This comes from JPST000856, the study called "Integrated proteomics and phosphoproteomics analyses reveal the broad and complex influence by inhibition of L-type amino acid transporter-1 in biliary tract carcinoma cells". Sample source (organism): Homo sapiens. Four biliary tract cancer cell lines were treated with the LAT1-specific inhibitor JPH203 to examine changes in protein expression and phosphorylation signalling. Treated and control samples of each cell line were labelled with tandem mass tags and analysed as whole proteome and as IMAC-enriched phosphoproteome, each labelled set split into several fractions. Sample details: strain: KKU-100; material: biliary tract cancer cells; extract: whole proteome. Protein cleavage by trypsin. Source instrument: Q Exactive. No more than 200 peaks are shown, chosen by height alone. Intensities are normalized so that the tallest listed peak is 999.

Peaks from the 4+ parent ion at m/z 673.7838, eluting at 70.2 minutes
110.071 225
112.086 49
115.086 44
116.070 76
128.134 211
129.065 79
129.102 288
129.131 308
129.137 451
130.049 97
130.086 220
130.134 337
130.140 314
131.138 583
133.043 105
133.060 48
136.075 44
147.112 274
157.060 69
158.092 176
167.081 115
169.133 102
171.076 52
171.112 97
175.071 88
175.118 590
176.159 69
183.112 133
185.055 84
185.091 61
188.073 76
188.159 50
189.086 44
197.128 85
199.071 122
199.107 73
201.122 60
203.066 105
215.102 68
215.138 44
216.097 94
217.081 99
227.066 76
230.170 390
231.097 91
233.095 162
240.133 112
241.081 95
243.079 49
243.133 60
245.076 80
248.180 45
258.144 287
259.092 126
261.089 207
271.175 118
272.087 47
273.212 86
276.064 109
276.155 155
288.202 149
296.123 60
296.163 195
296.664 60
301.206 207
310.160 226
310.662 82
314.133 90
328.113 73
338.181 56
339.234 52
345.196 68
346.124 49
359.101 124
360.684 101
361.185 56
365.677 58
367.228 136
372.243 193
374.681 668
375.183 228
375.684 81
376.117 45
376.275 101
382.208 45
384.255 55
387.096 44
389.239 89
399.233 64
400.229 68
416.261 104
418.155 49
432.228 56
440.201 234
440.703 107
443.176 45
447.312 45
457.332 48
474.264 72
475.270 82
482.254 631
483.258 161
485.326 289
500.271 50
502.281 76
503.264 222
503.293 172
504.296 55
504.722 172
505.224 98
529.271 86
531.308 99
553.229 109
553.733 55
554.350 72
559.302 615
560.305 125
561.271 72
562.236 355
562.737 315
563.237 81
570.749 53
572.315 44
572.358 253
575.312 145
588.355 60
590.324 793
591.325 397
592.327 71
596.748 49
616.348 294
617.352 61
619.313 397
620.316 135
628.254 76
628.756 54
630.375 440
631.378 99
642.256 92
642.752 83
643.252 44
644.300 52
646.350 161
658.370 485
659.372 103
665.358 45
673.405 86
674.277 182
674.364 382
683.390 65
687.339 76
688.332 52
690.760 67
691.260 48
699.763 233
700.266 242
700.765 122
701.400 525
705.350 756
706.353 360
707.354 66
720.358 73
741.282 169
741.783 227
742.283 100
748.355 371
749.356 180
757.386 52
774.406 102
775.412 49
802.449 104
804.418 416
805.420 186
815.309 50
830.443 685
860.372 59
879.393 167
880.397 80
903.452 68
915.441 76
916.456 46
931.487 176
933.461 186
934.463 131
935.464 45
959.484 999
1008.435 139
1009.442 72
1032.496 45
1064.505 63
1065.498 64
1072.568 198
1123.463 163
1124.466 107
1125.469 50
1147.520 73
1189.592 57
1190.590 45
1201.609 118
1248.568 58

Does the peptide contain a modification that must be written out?
Yes, this peptide has a TMT 6/10/11-plex tag on the N-terminus and carbamidomethylation on C8.

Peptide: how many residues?
20 residues in total.

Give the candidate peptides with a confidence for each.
{"[+229.1629]-HDHEMEDC[+57.0215]DTEMEVDSSQLR": 0.99}

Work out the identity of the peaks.
| m/z | ion |
|---|---|
| 110.071 | immonium H |
| 112.086 | immonium R-NH3 |
| 128.134 | reporter ion |
| 129.131 | reporter ion |
| 129.137 | reporter ion |
| 130.134 | reporter ion |
| 130.140 | reporter ion |
| 131.138 | reporter ion |
| 133.043 | immonium C(cam) |
| 158.092 | y1-NH3 |
| 175.118 | y1 |
| 230.170 | cleaved tag |
| 271.175 | y2-NH3 |
| 288.202 | y2 |
| 310.160 | b3++ |
| 310.662 | b3++ iso1 |
| 328.113 | internal-DTE-H2O |
| 339.234 | a1 |
| 346.124 | internal-DTE |
| 365.677 | b4-H2O++ |
| 367.228 | b1 |
| 374.681 | b4++ |
| 375.183 | b4++ iso1 |
| 375.684 | b4++ iso2 |
| 376.117 | internal-MED |
| 399.233 | y3-NH3 |
| 416.261 | y3 |
| 418.155 | internal-DSSQ |
| 440.201 | b5++ |
| 440.703 | b5++ iso1 |
| 482.254 | b2 |
| 483.258 | b2 iso1 |
| 503.293 | y4 |
| 504.296 | y4 iso1 |
| 504.722 | b6++ |
| 505.224 | b6++ iso1 |
| 553.229 | b7-H2O++ |
| 553.733 | b7-H2O++ iso1 |
| 562.236 | b7++ |
| 562.737 | b7++ iso1 |
| 563.237 | b7++ iso2 |
| 572.315 | y5-H2O |
| 590.324 | y5 |
| 591.325 | y5 iso1 |
| 592.327 | y5 iso2 |
| 619.313 | b3 |
| 620.316 | b3 iso1 |
| 642.256 | b8++ |
| 642.752 | b8++ iso1 |
| 643.252 | b8++ iso2 |
| 687.339 | y6-H2O |
| 690.760 | b9-H2O++ |
| 691.260 | b9-H2O++ iso1 |
| 699.763 | b9++ |
| 700.266 | b9++ iso1 |
| 700.765 | b9++ iso2 |
| 705.350 | y6 |
| 706.353 | y6 iso1 |
| 707.354 | y6 iso2 |
| 720.358 | a4 |
| 741.282 | b10-H2O++ |
| 741.783 | b10-H2O++ iso1 |
| 742.283 | b10-H2O++ iso2 |
| 748.355 | b4 |
| 749.356 | b4 iso1 |
| 804.418 | y7 |
| 805.420 | y7 iso1 |
| 879.393 | b5 |
| 880.397 | b5 iso1 |
| 915.441 | y8-H2O |
| 933.461 | y8 |
| 934.463 | y8 iso1 |
| 935.464 | y8 iso2 |
| 1008.435 | b6 |
| 1009.442 | b6 iso1 |
| 1064.505 | y9 |
| 1123.463 | b7 |
| 1124.466 | b7 iso1 |
| 1125.469 | b7 iso2 |

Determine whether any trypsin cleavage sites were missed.
No, none.

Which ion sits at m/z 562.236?
The peak at m/z 562.236 belongs to b7++, i.e. the first 7 residues (HDHEMED), charge 2+.